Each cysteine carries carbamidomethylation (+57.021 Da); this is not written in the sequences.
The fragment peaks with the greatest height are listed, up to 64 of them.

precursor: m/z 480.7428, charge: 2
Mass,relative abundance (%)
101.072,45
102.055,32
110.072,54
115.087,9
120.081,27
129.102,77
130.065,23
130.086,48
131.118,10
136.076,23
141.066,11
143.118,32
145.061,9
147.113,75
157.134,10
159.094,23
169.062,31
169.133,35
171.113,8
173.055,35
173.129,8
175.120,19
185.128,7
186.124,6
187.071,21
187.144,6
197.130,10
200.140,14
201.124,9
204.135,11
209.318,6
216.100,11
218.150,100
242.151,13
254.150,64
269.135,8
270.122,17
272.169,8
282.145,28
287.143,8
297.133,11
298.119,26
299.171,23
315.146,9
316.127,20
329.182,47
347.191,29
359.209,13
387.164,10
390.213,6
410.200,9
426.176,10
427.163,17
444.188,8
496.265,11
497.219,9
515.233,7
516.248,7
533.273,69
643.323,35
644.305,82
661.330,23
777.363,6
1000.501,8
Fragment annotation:
101.072  immonium Q
102.055  a1+
129.102  y1-H2O+
130.086  y1-NH3+
143.118  int GI-CO
147.113  y1+
159.094  immonium W
169.062  b2-H2O+
171.113  int GI
187.071  b2+
200.140  y2-H2O+
201.124  y2-NH3+
218.150  y2+
242.151  int IQ
282.145  b3-H2O+
298.119  int WE-H2O
299.171  int GIQ
315.146  int QW
316.127  int WE
329.182  y3-H2O+
347.191  y3+
387.164  int WEA
410.200  b4-H2O+
426.176  int QWE-H2O
444.188  int QWE
516.248  y4-NH3+
533.273  y4+
643.323  y5-H2O+
644.305  y5-NH3+
661.330  y5+
Top candidate: EGIQWEAK
Confidence: secure, 99%
Chemical formula: C43H65N11O14
Calculated monoisotopic mass: 959.4712 Da
Matched intensity: 65%
Bonds covered: 6 of 7
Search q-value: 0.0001
Protein match: Chromodomain-helicase-DNA-binding protein 4 (Chd4, E9PU01)
Position in protein: 417-424
Order not shown by the fragments: E1-G2

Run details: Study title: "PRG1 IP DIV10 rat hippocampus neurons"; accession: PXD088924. Biological source: Rattus norvegicus. Conditions of this sample: material: primary hippocampal neurons, immunoprecipitate; time: 10 days in vitro. Enzymatic digestion was performed using trypsin. Acquisition instrument: Q Exactive HF-X. Peaks come from MaxQuant's processed lists, in which most multiply charged fragments are given as 1+.